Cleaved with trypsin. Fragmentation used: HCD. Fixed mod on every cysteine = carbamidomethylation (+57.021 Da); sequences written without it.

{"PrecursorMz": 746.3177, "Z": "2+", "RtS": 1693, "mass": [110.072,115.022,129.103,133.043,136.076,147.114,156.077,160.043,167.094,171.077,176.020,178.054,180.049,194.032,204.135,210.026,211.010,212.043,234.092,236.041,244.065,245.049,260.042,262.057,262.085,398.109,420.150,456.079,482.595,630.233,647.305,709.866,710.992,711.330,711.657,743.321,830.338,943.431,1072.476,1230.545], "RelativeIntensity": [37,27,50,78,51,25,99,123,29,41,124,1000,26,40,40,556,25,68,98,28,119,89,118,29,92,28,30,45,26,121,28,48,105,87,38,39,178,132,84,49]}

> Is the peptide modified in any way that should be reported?
The answer is no.

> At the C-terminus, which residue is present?
H, histidine.

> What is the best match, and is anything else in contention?
CTGTELSLDQCAH - very high, 99%

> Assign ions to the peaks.
imm(H) 110.072
a1 133.043
y1 156.077
a2 234.092
b2 262.085
b4 420.150
y5 630.233
y6 743.321
y7 830.338
y8 943.431
y9 1072.476
y11 1230.545

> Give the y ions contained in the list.
y1, y5, y6, y7, y8, y9 and y11.

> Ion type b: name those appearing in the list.
b2 and b4.